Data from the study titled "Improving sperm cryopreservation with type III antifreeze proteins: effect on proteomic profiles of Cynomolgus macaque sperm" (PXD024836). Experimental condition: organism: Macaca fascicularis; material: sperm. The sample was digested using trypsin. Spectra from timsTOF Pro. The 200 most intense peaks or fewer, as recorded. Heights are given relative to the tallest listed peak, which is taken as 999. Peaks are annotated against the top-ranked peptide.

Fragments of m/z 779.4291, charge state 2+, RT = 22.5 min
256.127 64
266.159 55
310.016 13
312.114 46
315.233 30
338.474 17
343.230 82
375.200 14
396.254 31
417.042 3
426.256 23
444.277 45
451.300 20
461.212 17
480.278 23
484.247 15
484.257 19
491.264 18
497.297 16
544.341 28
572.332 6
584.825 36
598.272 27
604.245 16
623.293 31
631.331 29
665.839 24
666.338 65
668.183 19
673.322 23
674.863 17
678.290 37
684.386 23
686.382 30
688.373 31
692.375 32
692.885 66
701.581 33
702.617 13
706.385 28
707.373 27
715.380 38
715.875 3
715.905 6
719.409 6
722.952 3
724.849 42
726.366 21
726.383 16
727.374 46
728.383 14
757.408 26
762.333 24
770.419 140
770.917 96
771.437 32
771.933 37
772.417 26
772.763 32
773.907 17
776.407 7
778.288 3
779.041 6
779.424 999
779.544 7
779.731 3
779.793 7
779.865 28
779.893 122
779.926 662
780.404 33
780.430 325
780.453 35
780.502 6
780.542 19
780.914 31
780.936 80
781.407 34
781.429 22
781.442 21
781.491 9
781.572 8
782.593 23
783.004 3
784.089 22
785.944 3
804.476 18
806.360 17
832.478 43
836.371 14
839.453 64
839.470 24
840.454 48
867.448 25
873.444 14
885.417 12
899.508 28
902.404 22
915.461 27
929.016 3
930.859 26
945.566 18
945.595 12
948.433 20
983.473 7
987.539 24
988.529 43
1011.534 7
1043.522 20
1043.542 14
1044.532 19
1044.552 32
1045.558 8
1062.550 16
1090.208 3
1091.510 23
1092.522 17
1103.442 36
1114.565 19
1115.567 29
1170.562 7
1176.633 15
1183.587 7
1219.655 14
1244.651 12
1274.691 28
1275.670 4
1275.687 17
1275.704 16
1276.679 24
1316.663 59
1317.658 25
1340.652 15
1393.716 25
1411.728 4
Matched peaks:
266.16  y2-H2O
315.23  a3
343.23  b3
444.28  b4
484.25  y4
497.30  b5-H2O
544.34  a6
572.33  b6
706.39  b13^2
715.38  y13^2
715.88  y13^2 iso1
719.41  b7
726.38  y6
770.42  prec-H2O^2
770.92  prec-H2O^2 iso1
779.42  prec^2
832.48  b8
839.47  y7
945.57  b9
1043.54  y9
1114.57  y10
1274.69  b12
1275.69  b12 iso1
1275.70  b12 iso1
1316.66  y12
1317.66  y12 iso1
1393.72  b13-H2O
1411.73  b13
Best candidate: KITTAGFIIEAEHK, probability 99%
Modifications: none | Monoisotopic mass: 1556.8562 Da | Precursor error: -8.1 ppm | Residues the ladder does not order: A11-E12